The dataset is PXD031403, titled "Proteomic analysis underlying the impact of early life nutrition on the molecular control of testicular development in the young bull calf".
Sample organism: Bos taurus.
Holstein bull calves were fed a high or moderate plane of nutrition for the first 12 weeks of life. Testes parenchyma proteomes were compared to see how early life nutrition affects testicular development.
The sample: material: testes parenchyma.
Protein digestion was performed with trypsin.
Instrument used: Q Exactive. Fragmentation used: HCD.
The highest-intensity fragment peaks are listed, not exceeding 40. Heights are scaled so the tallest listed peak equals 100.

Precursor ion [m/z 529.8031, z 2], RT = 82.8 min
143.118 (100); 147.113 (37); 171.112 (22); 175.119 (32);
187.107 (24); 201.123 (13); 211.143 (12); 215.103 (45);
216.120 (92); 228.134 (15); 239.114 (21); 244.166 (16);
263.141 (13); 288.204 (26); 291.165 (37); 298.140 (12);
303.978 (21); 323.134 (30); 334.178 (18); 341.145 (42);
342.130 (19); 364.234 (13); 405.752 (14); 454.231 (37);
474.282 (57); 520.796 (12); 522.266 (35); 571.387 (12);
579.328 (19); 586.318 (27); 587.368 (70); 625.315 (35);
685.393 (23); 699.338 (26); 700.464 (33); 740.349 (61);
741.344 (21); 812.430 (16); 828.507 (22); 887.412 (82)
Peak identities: 175.119 [y1], 288.204 [y2], 474.282 [y3], 587.368 [y4], 828.507 [y6], 341.145 [b3-H2O], 342.130 [b3-NH3], 454.231 [b4-H2O], 520.796 [precursor-H2O^2]
Candidate: ETQLLWLR (99%)
Calculated mass: 1057.5920 Da; Error: -0.4 ppm; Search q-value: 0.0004; Measured neutral mass: 1057.592 Da; Residues the ladder does not order: E1-T2, Q3-L4